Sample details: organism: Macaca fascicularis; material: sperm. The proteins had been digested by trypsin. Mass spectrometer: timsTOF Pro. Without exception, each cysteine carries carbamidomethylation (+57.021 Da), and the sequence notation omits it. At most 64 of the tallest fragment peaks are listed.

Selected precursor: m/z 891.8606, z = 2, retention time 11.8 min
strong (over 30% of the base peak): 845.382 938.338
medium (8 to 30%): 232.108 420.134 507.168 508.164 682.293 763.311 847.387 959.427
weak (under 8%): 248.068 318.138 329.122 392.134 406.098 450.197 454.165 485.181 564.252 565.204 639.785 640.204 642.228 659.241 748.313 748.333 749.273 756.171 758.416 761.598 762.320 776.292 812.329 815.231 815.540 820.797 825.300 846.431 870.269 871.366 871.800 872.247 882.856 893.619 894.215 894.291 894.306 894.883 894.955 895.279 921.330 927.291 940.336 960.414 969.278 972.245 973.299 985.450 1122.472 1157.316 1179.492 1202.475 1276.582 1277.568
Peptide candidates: {"CVCSPGYNPPSCQTR": "very high, 99%"}
Mass error: -12.2 ppm; Cleavages seen: 9 of 14; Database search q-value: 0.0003; Precursor neutral mass: 1781.707 Da
Annotation:
mz,ion
232.108,a2
248.068,internal CS
392.134,a3
420.134,b3
507.168,b4
564.252,y4
682.293,y12²⁺
748.333,y6
762.320,y13²⁺
845.382,y7
882.856,p-H2O²⁺
921.330,b8-NH3
938.338,b8
959.427,y8
1122.472,y9
1179.492,y10
1202.475,b11-NH3
1276.582,y11